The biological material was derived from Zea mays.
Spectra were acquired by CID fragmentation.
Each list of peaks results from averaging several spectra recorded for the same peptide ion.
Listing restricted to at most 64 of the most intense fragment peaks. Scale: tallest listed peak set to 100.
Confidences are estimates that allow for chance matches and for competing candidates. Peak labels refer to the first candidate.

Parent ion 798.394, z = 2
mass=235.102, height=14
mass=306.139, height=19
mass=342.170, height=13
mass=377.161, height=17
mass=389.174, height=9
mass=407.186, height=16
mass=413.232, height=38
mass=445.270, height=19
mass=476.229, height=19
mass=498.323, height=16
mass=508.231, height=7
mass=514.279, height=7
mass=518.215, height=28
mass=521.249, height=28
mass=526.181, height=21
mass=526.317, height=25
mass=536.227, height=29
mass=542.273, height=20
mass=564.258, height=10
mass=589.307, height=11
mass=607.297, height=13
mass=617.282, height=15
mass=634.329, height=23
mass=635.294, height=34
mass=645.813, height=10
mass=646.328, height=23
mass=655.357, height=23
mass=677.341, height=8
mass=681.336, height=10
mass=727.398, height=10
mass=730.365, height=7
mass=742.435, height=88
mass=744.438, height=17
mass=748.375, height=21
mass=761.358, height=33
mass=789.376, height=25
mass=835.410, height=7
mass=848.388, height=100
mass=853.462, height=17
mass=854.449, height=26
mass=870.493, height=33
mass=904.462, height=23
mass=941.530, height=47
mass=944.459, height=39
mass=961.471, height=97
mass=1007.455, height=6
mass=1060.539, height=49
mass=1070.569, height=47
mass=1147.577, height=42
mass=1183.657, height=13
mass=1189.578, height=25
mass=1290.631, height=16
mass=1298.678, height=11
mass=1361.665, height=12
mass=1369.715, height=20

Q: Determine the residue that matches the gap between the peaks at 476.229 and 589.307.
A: The residue mass of leucine or isoleucine (L/I) is 113.084, which matches the gap of 113.078.

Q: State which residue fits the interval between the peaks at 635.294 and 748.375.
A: Observed difference: 113.081. Matching residue: leucine or isoleucine (L/I). Residue mass: 113.084.

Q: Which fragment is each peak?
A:
* 377.161 = y3
* 476.229 = y4
* 589.307 = y5
* 646.328 = y6
* 761.358 = y7
* 848.388 = y8
* 961.471 = y9
* 1060.539 = y10
* 1189.578 = y11
* 1290.631 = y12
* 645.813 = y12²⁺
* 1361.665 = y13
* 681.336 = y13²⁺
* 235.102 = b2
* 306.139 = b3
* 407.186 = b4
* 536.227 = b5
* 635.294 = b6
* 748.375 = b7
* 835.410 = b8
* 1007.455 = b10
* 389.174 = b4-H2O
* 518.215 = b5-H2O
* 617.282 = b6-H2O
* 730.365 = b7-H2O
* 508.231 = a5
* 607.297 = a6
* 789.376 = precursor-H2O²⁺

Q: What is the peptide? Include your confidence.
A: AYATEVLSDGIVDDK
Confidence: 0.99

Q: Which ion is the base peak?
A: What appears at m/z 848.388 is y8, namely the last 8 residues (SDGIVDDK), charge 1+.

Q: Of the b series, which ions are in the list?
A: b2, b3, b4, b5, b6, b7, b8 and b10.

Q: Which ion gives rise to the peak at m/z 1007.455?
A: The signal at m/z 1007.455 is annotated b10: the first 10 residues (AYATEVLSDG), charge 1+.